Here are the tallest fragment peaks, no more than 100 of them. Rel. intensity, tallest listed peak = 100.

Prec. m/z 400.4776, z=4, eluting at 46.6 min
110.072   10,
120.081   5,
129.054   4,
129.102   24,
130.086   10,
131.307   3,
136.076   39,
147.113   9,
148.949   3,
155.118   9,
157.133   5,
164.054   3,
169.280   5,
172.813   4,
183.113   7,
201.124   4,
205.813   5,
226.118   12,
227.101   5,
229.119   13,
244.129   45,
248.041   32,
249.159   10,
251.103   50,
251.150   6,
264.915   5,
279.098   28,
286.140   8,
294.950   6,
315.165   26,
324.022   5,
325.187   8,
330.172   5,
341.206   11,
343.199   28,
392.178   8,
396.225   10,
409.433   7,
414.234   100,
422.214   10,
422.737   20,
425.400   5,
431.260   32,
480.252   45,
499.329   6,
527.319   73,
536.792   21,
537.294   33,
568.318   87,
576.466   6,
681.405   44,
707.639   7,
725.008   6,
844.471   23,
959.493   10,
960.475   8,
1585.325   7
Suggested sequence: KDVAILDYIHNGLK
Confidence: high, 99%
Modifications: none; Formula: C73H119N19O21; Monoisotopic mass: 1597.8828 Da; Matched intensity: 78%; Cleavages seen: 10 of 13; From protein: Ubiquitin carboxyl-terminal hydrolase 38 (USP38, Q8NB14); Protein positions: 99-112; Taxon: Homo sapiens; Neutral mass: 1597.881 Da; Order not shown by the fragments: K1-D2, N11-L13
Fragment ions:
110.072 imm(H)
129.102 y1-H2O
130.086 y1-NH3
136.076 imm(Y)
147.113 y1
201.124 internal LD-CO
226.118 b2-H2O
227.101 b2-NH3
229.119 internal LD
244.129 b2
251.103 internal DY-CO
251.150 internal IH
279.098 internal DY
286.140 internal DVA
325.187 b3-H2O
341.206 y6++
343.199 b3
392.178 internal LDY
396.225 parent-NH3++++
414.234 b4
422.214 internal IHNG
422.737 y7++
431.260 y4
480.252 y8++
527.319 b5
536.792 y9++
568.318 y5
681.405 y6
844.471 y7
959.493 y8

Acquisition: This sample is of Homo sapiens origin. The enzyme used for digestion was trypsin. Frag. method: HCD.